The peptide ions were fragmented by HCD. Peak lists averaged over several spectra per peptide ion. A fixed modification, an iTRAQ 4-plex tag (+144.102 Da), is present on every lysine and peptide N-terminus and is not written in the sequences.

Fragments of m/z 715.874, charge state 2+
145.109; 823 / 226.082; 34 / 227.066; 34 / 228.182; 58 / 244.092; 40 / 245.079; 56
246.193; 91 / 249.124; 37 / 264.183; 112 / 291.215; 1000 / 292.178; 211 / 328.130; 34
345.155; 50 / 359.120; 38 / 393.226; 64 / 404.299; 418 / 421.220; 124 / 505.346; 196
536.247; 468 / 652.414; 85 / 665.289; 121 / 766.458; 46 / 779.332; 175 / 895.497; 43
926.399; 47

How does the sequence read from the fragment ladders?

Converting the precursor at m/z 715.874 (2+) to neutral mass gives 1429.733 Da.

Starting from water plus a proton (19.018), the y series reads from the C-terminus:
y1 291.215: +272.197 = K(+144.10)
y2 404.299: +113.084 = L/I
y3 505.346: +101.047 = T
y4 652.414: +147.068 = F
y5 766.458: +114.044 = N
y6 895.497: +129.039 = E
Last y ion to whole peptide (MH+): 535.24 = a stretch of undetermined residues

b ions: N-terminus first, starting mass one proton (1.007):
b1 292.178: +291.171 = F with the terminal +144.10
b2 421.220: +129.042 = E
b3 536.247: +115.027 = D
b4 665.289: +129.042 = E
b5 779.332: +114.043 = N
b6 926.399: +147.067 = F
Whole peptide (MH+, less water) minus the last b ion: 486.33 = a stretch of undetermined residues

The matched peptide reads FEDENFTLK and has a calculated mass of 1429.733 Da. The mass differences alone cannot distinguish L from I.

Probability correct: 99%
Assigned peaks:
y1 291.215
y2 404.299
y3 505.346
y4 652.414
y5 766.458
y6 895.497
b1 292.178
b2 421.220
b3 536.247
b4 665.289
b5 779.332
b6 926.399
a1 264.183
a2 393.226
internal EN-H2O 226.082
internal ED-H2O 227.066
internal EN 244.092
internal ED 245.079
internal FT 249.124
internal DEN 359.120
cleaved tag 145.109